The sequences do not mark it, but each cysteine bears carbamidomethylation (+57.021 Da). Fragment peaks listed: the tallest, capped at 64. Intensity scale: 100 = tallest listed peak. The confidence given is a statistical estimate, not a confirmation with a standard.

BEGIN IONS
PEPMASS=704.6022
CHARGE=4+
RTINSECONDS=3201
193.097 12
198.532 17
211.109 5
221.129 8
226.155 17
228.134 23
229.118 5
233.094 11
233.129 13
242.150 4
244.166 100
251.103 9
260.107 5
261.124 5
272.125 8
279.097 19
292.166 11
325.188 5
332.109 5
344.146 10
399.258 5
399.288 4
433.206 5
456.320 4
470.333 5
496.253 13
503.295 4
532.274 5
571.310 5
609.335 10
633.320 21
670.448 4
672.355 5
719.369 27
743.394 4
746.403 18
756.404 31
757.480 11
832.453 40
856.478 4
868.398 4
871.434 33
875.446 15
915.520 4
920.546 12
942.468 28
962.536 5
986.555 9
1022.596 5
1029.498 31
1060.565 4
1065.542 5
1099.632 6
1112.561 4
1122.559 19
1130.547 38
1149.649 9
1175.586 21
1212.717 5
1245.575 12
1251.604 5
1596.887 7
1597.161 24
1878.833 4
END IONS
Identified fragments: y2 = 244.166; b2 = 228.134; y2-H2O = 226.155; y9 = 986.555; y10 = 1099.632; b2-NH3 = 211.109; y11 = 1212.717; b3 = 325.188; y8 = 915.520; y4 = 456.320
Possible sequences:
1. INPYM[+15.9949]CSPCHVEVILATKDDIVPK | probable, 90%
Modified residues: oxidation on M5; Formula: C123H199N31O38S3; Calculated mass: 2814.3754 Da; Backbone bonds with an ion: 8 of 23; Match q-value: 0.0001; Precursor neutral mass: 2814.380 Da

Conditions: Source organism: Schistosoma mansoni. Protease for the digest: trypsin.